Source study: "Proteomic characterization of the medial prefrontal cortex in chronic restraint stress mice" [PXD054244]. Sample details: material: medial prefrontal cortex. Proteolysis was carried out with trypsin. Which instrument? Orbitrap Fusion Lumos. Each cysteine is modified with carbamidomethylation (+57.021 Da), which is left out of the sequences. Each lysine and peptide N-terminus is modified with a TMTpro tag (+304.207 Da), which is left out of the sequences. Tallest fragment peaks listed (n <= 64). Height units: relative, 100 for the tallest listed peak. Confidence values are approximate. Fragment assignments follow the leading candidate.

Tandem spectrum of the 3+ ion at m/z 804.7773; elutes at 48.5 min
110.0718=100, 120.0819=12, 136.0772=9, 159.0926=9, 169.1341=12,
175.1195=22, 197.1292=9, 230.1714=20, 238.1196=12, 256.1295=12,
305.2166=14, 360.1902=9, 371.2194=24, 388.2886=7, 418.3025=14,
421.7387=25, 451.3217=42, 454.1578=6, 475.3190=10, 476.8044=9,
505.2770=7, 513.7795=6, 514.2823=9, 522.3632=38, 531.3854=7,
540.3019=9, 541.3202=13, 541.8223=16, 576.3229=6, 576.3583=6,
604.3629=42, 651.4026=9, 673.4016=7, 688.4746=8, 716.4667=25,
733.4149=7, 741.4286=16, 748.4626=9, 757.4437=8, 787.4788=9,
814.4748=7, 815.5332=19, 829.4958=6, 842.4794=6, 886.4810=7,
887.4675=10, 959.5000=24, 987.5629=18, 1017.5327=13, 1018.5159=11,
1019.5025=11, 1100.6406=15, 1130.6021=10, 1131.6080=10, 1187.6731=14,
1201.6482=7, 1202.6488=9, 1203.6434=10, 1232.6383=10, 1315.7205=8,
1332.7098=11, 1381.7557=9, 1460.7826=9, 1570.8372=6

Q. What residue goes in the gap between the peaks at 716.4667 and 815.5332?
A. Difference 99.0665, in line with valine (V) (residue mass 99.0684).

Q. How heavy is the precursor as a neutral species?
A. 2411.310 Da, the result of (m/z minus 1.00728) times 3.

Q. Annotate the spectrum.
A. 110.0718 = immonium H | 175.1195 = y_1 | 305.2166 = intact tag | 418.3025 = b_1 | 476.8044 = b_6^2+ | 531.3854 = b_2 | 541.3202 = b_7^2+ | 541.8223 = b_7^2+ isotope | 688.4746 = a_4 | 716.4667 = b_4 | 733.4149 = y_6 | 815.5332 = b_5 | 959.5000 = y_8 | 1232.6383 = y_11

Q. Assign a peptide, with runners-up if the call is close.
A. LIGQVHEVSSVPELLNMSR
Certainty: good

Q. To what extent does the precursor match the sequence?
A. The m/z should be 804.7795 in theory, so the error is -2.8 ppm.

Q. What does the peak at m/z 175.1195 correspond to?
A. Ion: y_1. m/z: 175.1195. Corresponds to the last residue (R), charge 1+.